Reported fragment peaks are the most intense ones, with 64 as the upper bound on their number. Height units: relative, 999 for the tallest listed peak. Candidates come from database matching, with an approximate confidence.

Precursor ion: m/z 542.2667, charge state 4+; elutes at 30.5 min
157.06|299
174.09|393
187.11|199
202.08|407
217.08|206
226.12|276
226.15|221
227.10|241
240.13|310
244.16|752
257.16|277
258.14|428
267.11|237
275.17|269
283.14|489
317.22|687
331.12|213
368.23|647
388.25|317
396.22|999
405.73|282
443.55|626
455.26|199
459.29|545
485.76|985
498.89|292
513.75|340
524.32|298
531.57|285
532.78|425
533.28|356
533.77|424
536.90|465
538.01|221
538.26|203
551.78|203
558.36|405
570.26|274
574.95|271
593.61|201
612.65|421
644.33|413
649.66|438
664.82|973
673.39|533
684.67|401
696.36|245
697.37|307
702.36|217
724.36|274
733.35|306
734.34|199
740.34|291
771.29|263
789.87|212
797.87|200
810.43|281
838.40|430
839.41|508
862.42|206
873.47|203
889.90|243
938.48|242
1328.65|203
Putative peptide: NSELKEHPEYEHDVALQK - 99%
Modified residues: none
Chemical formula: C94H144N26O33
Monoisotopic mass: 2165.0389 Da
Precursor mass error: -0.6 ppm
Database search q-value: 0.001
Measured neutral mass: 2165.038 Da
Specificity: one end was not made by the enzyme
Residues the ladder does not order: P8-E9, Y10-E11, Q17-K18
What each peak is: 275.17: y2, 388.25: y3, 459.29: y4, 558.36: y5, 673.39: y6, 405.73: y7 2+, 551.78: y9 2+, 1328.65: y11, 664.82: y11 2+, 443.55: y11 3+, 733.35: y12 2+, 797.87: y13 2+, 574.95: y14 3+, 612.65: y15 3+, 684.67: y17 3+, 513.75: y17 4+, 202.08: b2, 331.12: b3, 838.40: b7, 536.90: b13 3+, 889.90: b15 2+, 593.61: b15 3+, 257.16: y2-H2O, 258.14: y2-NH3, 724.36: y12-H2O 2+, 174.09: a2, 538.01: parent-NH3 4+, 217.08: int. SE, 227.10: int. PE, 267.11: int. EH, 771.29: int. PEYEHD, 538.26: parent-NH3 4+ isotope

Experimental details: Taxonomy: Maribacter sp. MAR_2009_72. Protease for the digest: trypsin. The instrument in this experiment was Q Exactive HF; ions were fragmented by HCD.